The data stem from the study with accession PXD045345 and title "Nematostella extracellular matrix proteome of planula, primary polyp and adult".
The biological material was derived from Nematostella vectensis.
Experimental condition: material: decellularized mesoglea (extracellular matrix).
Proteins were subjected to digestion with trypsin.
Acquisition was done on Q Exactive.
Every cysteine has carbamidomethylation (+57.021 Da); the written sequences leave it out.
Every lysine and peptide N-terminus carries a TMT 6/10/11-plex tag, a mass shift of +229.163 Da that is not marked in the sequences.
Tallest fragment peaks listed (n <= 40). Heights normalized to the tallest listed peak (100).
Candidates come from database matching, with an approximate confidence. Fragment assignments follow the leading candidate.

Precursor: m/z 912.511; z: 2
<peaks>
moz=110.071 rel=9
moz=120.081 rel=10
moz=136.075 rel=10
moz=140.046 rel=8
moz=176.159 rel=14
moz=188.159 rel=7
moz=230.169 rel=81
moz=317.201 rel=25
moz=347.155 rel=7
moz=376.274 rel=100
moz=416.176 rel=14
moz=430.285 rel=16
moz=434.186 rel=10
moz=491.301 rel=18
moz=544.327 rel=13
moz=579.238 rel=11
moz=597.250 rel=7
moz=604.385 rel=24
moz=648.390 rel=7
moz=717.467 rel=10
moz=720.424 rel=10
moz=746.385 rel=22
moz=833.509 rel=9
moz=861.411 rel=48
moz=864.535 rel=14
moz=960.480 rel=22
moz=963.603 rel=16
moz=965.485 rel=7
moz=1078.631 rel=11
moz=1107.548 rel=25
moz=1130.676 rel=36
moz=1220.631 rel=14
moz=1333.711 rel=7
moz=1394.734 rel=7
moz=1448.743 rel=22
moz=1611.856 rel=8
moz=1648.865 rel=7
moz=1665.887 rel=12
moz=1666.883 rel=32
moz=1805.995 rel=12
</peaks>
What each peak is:
376.274: y1
491.301: y2
604.385: y3
717.467: y4
864.535: y5
963.603: y6
1078.631: y7
1394.734: y10
317.201: b1
430.285: b2
544.327: b3
746.385: b5
861.411: b6
960.480: b7
1107.548: b8
1220.631: b9
1333.711: b10
1448.743: b11
120.081: immonium F
230.169: whole tag
Top hit: SLNSDDVFILDK
ID confidence: confident, 99%
PTMs: only the fixed ones | Calculated mass: 1823.0082 Da | Share of listed intensity explained: 68% | Backbone bonds with an ion: 10 of 11 | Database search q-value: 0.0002 | Residues whose order the peaks leave open: S4-D5